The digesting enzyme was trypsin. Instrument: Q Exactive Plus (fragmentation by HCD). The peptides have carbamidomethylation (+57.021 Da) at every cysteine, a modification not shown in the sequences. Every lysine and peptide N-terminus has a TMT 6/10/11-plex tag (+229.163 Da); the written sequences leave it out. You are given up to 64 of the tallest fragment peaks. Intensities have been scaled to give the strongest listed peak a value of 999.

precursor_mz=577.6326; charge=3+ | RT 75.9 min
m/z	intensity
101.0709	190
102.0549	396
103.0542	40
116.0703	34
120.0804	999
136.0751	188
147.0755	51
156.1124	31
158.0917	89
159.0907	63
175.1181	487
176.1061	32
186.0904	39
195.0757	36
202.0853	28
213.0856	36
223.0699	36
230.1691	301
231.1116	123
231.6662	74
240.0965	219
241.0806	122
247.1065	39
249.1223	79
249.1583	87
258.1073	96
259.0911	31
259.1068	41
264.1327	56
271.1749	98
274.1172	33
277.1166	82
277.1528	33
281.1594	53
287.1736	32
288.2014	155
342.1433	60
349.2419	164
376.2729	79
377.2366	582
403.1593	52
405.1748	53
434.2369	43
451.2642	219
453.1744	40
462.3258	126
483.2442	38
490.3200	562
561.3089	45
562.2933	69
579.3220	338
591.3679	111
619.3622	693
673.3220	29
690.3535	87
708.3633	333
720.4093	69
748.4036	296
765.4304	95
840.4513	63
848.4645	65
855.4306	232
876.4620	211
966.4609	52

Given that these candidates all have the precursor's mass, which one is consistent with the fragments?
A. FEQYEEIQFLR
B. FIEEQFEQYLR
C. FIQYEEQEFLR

B, that is, FIEEQFEQYLR.

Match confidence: very high
Peak labels: immonium Q at 101.0709 | immonium E at 102.0549 | immonium F at 120.0804 | immonium Y at 136.0751 | y1-NH3 at 158.0917 | y1 at 175.1181 | whole tag at 230.1691 | EQ-H2O internal at 240.0965 | EE-H2O internal at 241.0806 | FE-CO internal at 249.1223 | YL-CO internal at 249.1583 | EQ internal at 258.1073 | EE internal at 259.0911 | FE-H2O internal at 259.1068 | y2-NH3 at 271.1749 | FE internal at 277.1166 | YL internal at 277.1528 | y2 at 288.2014 | a1 at 349.2419 | b1 at 377.2366 | EQF internal at 405.1748 | y3-NH3 at 434.2369 | y3 at 451.2642 | a2 at 462.3258 | y7-H2O 2+ at 483.2442 | b2 at 490.3200 | y4-H2O at 561.3089 | y4-NH3 at 562.2933 | y4 at 579.3220 | a3 at 591.3679 | b3 at 619.3622 | y5-H2O at 690.3535 | y5 at 708.3633 | a4 at 720.4093 | b4 at 748.4036 | a5 at 848.4645 | y6 at 855.4306 | b5 at 876.4620 | y7-NH3 at 966.4609